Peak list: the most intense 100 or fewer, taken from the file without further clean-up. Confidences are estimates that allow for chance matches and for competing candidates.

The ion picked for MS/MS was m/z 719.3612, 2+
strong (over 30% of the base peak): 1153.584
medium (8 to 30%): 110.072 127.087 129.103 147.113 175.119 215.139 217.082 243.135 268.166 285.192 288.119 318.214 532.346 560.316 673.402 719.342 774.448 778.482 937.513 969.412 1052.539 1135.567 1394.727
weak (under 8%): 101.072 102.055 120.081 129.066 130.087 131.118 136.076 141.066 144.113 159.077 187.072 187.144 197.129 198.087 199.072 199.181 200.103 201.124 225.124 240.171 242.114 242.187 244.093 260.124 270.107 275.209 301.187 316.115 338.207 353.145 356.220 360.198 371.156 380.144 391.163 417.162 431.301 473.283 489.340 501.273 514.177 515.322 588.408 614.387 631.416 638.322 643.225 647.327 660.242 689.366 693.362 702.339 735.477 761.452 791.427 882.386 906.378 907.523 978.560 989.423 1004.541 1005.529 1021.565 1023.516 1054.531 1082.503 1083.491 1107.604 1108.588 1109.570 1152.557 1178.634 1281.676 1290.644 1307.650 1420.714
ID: ELLLSDEYAEQK, 0.90
Modifications: none; Mass error: +3.0 ppm; Backbone bonds with an ion: 6 of 11; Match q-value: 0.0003; Source protein: Negative modulator of initiation of replication (seqA, A0AB37VDV2); Residues: 75-86; Protein's organism: Enterobacter cloacae; Observed mass: 1436.708 Da
Interpreted peaks:
mz,ion
129.103,y1-18
243.135,b2
215.139,a2
147.113,y1
969.412,y8
136.076,immonium Y
1082.503,y9
130.087,y1-17
101.072,immonium Q
102.055,a1
882.386,y7
638.322,y5
356.220,b3
338.207,b3-18
225.124,b2-18

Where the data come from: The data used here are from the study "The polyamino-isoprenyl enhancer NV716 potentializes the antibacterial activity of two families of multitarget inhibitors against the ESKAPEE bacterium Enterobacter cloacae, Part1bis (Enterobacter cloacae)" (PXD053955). Sample from Enterobacter cloacae. Conditions of this sample: strain: ATCC 23355; material: cell lysate; extract: streptavidin enrichment of click-labelled proteins. Digest: trypsin. Mass spectrometer: Q Exactive Plus. Peaks come from MaxQuant's processed lists, in which most multiply charged fragments are given as 1+.